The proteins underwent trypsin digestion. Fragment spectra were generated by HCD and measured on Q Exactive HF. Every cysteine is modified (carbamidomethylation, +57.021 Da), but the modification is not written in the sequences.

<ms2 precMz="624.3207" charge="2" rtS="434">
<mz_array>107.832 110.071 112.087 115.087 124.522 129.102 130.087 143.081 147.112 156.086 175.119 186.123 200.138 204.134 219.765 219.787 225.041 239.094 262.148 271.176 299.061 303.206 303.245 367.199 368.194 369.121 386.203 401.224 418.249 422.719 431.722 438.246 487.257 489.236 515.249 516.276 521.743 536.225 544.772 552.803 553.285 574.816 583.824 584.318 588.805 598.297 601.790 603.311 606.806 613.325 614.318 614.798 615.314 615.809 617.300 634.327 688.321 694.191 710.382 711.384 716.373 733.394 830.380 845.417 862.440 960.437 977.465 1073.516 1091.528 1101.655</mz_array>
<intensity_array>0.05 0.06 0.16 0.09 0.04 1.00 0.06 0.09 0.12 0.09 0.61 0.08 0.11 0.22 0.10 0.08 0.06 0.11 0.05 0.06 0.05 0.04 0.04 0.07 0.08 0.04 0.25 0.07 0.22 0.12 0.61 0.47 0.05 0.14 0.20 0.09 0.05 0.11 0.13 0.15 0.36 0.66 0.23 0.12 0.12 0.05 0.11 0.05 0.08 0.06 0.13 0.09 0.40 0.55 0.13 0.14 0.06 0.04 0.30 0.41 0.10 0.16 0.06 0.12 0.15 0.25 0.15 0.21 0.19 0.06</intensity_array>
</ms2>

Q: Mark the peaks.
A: 431.722 [y7^2]; 175.119 [y1]; 615.809 [parent-NH3^2]; 615.314 [parent-H2O^2]; 553.285 [y9^2]; 386.203 [b4]; 960.437 [y8-NH3]; 418.249 [y3]; 1073.516 [b10]; 515.249 [b5]; 112.087 [imm R-NH3]; 733.394 [y6]; 977.465 [y8]; 862.440 [y7]; 634.327 [y5]; 489.236 [y8^2]; 544.772 [y9-NH3^2]; 617.300 [y5-NH3]; 614.318 [b6]; 845.417 [y7-NH3]; 588.805 [y10^2]; 422.719 [y7-H2O^2]; 200.138 [int(AK)]; 716.373 [y6-NH3]; 143.081 [b2]; 115.087 [a2]; 368.194 [b4-H2O]; 401.224 [y3-NH3]; 367.199 [y6^2]; 271.176 [b3]; 830.380 [b8]

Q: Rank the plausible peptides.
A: AAKDEVSESRR, probability 0.99

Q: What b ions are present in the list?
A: b2, b3, b4, b5, b6, b8 and b10.

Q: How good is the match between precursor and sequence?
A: Theoretical m/z = 624.3206, thus error = +0.2 ppm.